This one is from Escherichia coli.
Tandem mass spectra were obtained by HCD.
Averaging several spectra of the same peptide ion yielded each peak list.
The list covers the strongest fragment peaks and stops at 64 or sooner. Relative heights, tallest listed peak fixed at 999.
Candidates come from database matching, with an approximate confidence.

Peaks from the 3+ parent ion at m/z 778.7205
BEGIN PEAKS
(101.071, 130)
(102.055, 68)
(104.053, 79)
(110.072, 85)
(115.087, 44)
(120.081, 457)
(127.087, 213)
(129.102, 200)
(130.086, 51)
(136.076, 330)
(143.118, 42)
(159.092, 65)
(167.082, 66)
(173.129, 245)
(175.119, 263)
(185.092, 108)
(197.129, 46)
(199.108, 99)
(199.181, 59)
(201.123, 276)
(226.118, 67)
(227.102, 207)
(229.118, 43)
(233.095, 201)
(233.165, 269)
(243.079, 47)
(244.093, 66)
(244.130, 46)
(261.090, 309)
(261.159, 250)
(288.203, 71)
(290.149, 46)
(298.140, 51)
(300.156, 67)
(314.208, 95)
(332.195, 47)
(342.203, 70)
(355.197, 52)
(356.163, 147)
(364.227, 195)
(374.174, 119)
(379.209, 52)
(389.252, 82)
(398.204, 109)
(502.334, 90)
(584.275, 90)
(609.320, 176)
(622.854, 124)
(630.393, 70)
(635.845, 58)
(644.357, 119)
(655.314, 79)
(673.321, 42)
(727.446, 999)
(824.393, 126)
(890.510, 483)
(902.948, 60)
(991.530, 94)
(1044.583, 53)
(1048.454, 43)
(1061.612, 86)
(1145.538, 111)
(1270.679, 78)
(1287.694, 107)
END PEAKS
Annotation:
y(1)	175.119
y(2)	288.203
y(3)	389.252
y(4)	502.334
y(5)	630.393
y(6)	727.446
y(6)++	364.227
y(7)	890.510
y(8)	1061.612
y(10)	1287.694
y(10)++	644.357
b(2)	261.090
b(3)	374.174
b(6)	673.321
y(8)-NH3	1044.583
y(10)-NH3	1270.679
y(10)-NH3++	635.845
b(2)-H2O	243.079
b(3)-H2O	356.163
b(5)-H2O	584.275
b(6)-H2O	655.314
a(1)	102.055
a(2)	233.095
internal PE-CO	199.108
internal LD-CO	201.123
internal PQ	226.118
internal PE	227.102
internal LD	229.118
internal EN	244.093
internal LDA	300.156
internal LLD	342.203
internal PEK(+43.01)	398.204
Imm-Q	101.071
Imm-M	104.053
Imm-Y	136.076
Candidates, best first:
1. EMLLDAMENPEK(+43.01)YPQLTIR 99%
Calculated mass: 2333.1396 Da
Explained intensity: 62%
Backbone bonds with an ion: 12 of 18
Source protein: Formate acetyltransferase 1 (pflB, P09373)
Residues: 714-732
Species: Escherichia coli
Stretches of unproven order: E1-M2, L4-A6, M7-N9, P10-E11